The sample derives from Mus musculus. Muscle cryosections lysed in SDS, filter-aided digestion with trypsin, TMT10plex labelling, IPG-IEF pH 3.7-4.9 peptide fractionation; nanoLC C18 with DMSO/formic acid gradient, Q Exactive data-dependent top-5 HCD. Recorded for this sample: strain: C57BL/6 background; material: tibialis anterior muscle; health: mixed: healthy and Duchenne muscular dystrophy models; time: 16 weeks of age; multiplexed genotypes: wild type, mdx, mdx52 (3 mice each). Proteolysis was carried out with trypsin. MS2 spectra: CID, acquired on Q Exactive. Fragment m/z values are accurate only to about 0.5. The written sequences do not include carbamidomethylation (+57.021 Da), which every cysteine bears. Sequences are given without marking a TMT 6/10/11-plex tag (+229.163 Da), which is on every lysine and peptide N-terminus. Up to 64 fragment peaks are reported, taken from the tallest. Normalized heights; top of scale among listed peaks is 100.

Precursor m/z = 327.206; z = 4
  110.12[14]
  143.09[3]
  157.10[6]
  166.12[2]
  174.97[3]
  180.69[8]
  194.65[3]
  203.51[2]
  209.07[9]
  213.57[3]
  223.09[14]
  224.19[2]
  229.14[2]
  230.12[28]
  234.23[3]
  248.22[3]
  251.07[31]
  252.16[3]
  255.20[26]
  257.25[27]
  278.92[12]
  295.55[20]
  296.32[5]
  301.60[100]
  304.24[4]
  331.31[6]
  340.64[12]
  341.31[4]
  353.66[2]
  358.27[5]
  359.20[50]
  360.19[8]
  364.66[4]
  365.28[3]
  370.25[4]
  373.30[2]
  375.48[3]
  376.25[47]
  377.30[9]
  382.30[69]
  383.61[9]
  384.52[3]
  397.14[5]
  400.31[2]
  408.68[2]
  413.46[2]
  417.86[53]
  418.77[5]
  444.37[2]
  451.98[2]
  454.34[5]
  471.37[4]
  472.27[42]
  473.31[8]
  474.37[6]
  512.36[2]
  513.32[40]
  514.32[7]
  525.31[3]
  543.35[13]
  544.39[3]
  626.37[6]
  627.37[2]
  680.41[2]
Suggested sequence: ELAHIHK (high, 99%)
Chemical formula: C54[13C]8H102N14[15N]2O14
Calculated monoisotopic mass: 1304.7971 Da
Order not fixed by the main ion series: none
Ion assignments: [(110.12, "H immonium"), (255.20, "y4+++"), (257.25, "y2++"), (278.92, "y5+++"), (340.64, "b4++"), (358.27, "y1-H2O"), (359.20, "b1"), (360.19, "b1 M+1"), (376.25, "y1"), (377.30, "y1 M+1"), (382.30, "y4++"), (417.86, "y5++"), (472.27, "b2"), (473.31, "b2 M+1"), (513.32, "y2"), (514.32, "y2 M+1"), (525.31, "b3-H2O"), (543.35, "b3"), (544.39, "b3 M+1"), (626.37, "y3"), (627.37, "y3 M+1"), (680.41, "b4")]